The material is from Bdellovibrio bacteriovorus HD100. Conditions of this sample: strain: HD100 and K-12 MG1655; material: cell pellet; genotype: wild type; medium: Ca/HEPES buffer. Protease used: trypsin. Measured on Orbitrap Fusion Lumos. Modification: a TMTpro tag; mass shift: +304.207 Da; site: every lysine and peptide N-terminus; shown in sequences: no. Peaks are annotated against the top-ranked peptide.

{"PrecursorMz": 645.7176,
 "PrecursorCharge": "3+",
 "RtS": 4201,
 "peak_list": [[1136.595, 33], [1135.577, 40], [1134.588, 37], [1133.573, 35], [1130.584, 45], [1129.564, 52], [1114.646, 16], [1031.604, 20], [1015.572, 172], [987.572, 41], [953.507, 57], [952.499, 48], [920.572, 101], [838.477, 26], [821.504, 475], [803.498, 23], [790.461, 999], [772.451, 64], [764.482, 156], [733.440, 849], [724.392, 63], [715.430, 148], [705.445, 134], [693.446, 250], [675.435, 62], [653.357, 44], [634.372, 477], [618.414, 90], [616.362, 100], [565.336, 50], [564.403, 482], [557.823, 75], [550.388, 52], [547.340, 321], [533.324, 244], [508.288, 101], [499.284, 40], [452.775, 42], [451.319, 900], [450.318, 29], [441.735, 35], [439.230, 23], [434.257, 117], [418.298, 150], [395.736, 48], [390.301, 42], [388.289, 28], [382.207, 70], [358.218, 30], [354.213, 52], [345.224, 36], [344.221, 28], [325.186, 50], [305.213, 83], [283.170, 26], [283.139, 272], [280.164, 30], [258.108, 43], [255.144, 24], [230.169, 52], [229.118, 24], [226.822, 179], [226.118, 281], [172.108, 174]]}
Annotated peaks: 226.12 PQ internal, 258.11 GAE internal, 283.14 GPQ internal, 305.21 whole tag, 325.19 PQV internal, 382.21 VGPQ internal, 390.30 a1, 418.30 b1, 451.32 y1, 533.32 b2, 564.40 y2, 616.36 b3-H2O, 634.37 b3, 675.44 y3-H2O, 693.45 y3, 705.45 a4, 715.43 b4-H2O, 733.44 b4, 764.48 y4, 772.45 b5-H2O, 790.46 b5, 803.50 y5-H2O, 821.50 y5, 920.57 y6, 987.57 a7, 1015.57 b7, 1031.60 y7-NH3, 1114.65 b8
Peptide call: IDTVGPQVGAELK
Match probability: 99%
Lower-ranked matches: nothing close
Elemental formula: C74[13C]14H149N17[15N]4O26
Calculated mass: 1934.1334 Da
Share of listed intensity explained: 75%
Cleavages seen: 11 of 12
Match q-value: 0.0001
Protein match: Protein-export membrane protein SecF (secF, Q6MKZ3)
Organism: Bdellovibrio bacteriovorus
Measured neutral mass: 1934.131 Da
Order taken from the database: P6-Q7